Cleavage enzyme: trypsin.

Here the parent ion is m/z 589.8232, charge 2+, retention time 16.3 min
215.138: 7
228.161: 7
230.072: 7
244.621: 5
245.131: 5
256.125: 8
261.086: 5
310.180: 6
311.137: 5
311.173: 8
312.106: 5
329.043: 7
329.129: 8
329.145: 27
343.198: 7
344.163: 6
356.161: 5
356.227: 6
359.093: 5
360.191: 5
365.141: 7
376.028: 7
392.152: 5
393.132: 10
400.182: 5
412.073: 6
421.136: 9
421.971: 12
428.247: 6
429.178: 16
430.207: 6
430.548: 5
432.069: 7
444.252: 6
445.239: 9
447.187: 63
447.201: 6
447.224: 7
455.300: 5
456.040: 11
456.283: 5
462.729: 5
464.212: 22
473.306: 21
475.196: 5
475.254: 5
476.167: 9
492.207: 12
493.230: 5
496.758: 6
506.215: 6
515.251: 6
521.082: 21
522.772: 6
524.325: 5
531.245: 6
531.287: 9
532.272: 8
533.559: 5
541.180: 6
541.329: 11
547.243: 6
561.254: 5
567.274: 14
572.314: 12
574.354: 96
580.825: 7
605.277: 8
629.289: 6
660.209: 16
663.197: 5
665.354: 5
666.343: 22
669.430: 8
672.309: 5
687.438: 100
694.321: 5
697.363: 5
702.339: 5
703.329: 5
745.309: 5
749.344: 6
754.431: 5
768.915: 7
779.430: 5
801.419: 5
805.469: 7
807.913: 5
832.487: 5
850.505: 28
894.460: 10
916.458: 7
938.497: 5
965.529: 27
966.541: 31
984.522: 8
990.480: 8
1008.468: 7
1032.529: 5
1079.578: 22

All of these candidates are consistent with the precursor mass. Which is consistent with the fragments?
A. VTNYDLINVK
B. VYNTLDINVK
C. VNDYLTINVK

Answer C: VNDYLTINVK. Matched b and y fragment ions: 3 for A, 3 for B and 9 for C.

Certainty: confident, 99%
Matched peaks:
- 473.306: y4+
- 574.354: y5+
- 687.438: y6+
- 850.505: y7+
- 965.529: y8+
- 1079.578: y9+
- 329.145: b3+
- 492.207: b4+
- 1032.529: b9+
- 343.198: y3-NH3+
- 455.300: y4-H2O+
- 456.283: y4-NH3+
- 669.430: y6-H2O+
- 832.487: y7-H2O+
- 531.287: y9-H2O++
- 311.137: b3-H2O+
- 801.419: b7-H2O+
- 464.212: a4+
- 580.825: p-H2O++
- 428.247: internal TINV
- 493.230: internal DYLT